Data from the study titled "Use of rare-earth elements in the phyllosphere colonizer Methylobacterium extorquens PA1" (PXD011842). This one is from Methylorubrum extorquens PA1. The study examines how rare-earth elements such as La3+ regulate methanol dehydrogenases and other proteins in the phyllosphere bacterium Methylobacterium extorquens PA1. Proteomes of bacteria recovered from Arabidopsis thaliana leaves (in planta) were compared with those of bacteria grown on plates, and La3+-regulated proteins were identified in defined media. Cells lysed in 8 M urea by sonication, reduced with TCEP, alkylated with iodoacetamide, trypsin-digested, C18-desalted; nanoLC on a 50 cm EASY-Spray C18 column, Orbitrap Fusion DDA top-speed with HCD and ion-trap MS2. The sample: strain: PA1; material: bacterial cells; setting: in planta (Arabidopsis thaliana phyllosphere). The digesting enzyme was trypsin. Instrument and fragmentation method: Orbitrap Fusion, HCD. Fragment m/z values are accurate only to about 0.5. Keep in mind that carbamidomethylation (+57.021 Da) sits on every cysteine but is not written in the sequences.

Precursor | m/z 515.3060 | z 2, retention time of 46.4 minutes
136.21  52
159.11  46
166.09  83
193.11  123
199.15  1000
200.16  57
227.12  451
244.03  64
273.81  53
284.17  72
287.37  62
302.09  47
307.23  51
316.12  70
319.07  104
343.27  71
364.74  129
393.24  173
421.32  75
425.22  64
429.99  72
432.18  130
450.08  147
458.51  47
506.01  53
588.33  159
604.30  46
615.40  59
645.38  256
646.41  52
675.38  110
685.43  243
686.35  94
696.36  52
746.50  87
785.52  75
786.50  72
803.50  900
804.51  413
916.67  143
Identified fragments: 319.07 y3+ +GSR; 432.18 y4+ +L; 588.33 y6+ +GV; 645.38 y7+ +G; 746.50 y8+ +T; 803.50 y9+ +G; 916.67 y10+ +L; 227.12 b2+ +IL; 284.17 b3+ +G; 244.03 y2-H2O+; 302.09 y3-NH3+; 364.74 y8-H2O++; 785.52 y9-H2O+; 393.24 y9-H2O++; 199.15 a2+; 646.41 y7+ M+1; 804.51 y9+ M+1
Ranking: {"ILGTGGVLGSR": "99%"}
Chemical formula: C44H80N14O14; Calculated monoisotopic mass: 1028.5978 Da; Mass error: -0.4 ppm; Matched intensity: 70%; Bonds covered: 7 of 10; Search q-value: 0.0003; Source protein: Putative thiamine-phosphate pyrophosphorylase (TMP pyrophosphorylase) (TMP-PPase) (Thiamine-phosphate synthase) (KEC54_13310, A0A1P8QUG3); Location: 120-130; Protein's organism: Methylorubrum extorquens; Measured neutral mass: 1028.597 Da